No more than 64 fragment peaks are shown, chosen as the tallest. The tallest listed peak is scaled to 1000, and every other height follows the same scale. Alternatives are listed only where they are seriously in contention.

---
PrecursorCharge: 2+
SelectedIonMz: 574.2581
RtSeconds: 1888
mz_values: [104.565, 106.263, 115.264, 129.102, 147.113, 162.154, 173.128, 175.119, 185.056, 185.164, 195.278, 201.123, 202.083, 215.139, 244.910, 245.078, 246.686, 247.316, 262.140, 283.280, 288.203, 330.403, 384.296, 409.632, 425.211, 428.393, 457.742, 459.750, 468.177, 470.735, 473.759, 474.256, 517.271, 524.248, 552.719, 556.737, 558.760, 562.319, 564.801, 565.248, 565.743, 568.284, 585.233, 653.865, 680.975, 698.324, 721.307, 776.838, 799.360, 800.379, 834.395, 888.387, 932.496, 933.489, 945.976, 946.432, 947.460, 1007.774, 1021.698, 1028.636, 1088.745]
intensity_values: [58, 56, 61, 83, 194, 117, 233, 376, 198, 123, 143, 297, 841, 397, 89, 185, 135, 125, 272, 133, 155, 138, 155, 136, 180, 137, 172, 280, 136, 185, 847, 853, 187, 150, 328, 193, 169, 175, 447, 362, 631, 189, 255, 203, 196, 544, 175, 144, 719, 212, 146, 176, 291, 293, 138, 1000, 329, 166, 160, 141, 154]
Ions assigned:
- y1, 147.113
- y2, 262.140
- y3, 425.211
- y4, 585.233
- y5, 698.324
- y6, 799.360
- y7, 946.432
- b2, 202.083
- y1-H2O, 129.102
- b2-NH3, 185.056
- parent-H2O++, 565.248
- parent-NH3++, 565.743
Possible identities:
1. SNFTLC[Carbamidomethyl]YDK	high
Theoretical neutral mass: 1146.5016 Da
Bonds covered: 7 of 8
Precursor neutral mass: 1146.502 Da
Order not shown by the fragments: S1-N2

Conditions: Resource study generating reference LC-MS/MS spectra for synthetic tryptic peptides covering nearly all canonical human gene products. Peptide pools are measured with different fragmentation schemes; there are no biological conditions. Sample conditions: run type: standard. Fragmentation used: HCD. No biological sample was used; the peptides were synthesised.